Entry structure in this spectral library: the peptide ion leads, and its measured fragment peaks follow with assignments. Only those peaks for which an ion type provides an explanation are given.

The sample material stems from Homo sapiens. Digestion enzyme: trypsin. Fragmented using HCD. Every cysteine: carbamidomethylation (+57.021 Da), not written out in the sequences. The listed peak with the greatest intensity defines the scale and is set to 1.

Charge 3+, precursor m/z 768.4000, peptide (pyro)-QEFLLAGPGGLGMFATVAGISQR
(104.053 0.06) "imm(M)"
(120.081 1.00) "imm(F)"
(143.118 0.06) "internal GL-CO"
(171.113 0.06) "internal GL"
(173.128 0.15) "internal TV-CO"
(175.118 0.23) "y1"
(185.128 0.06) "internal LA"
(199.181 0.06) "internal LL-CO"
(201.124 0.12) "internal TV"
(227.174 0.06) "internal LL"
(303.177 0.05) "y2"
(360.158 0.13) "a3"
(388.150 0.43) "b3"
(390.211 0.19) "y3"
(473.239 0.34) "a4"
(501.234 0.70) "b4"
(560.316 0.44) "y5"
(614.316 0.35) "b5"
(631.354 0.56) "y6"
(730.415 0.13) "y7"
(781.409 0.18) "y16++"
(809.916 0.12) "y17++"
(810.419 0.13) "y17++ iso1"
(831.458 0.17) "y8"
(902.510 0.20) "y9"
(1049.579 0.20) "y10"
(1237.623 0.19) "y12"
Estimated confidence: high

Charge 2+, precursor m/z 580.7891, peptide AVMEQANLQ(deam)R
(143.118 0.84) "a2"
(171.113 0.50) "b2"
(175.119 0.30) "y1"
(233.095 0.16) "internal ME-CO"
(261.090 0.58) "internal ME"
(302.153 0.19) "b3"
(304.161 0.28) "y2"
(389.150 0.19) "internal MEQ"
(403.204 0.07) "a4"
(417.244 0.13) "y3"
(431.198 0.11) "b4"
(460.189 0.07) "internal MEQA"
(495.737 0.16) "y8++"
(531.290 0.41) "y4"
(602.326 0.83) "y5"
(730.384 1.00) "y6"
(841.421 0.10) "y7-H2O"
(859.428 0.81) "y7"
(973.432 0.04) "y8-NH3"
(990.466 0.88) "y8"
Estimated confidence: high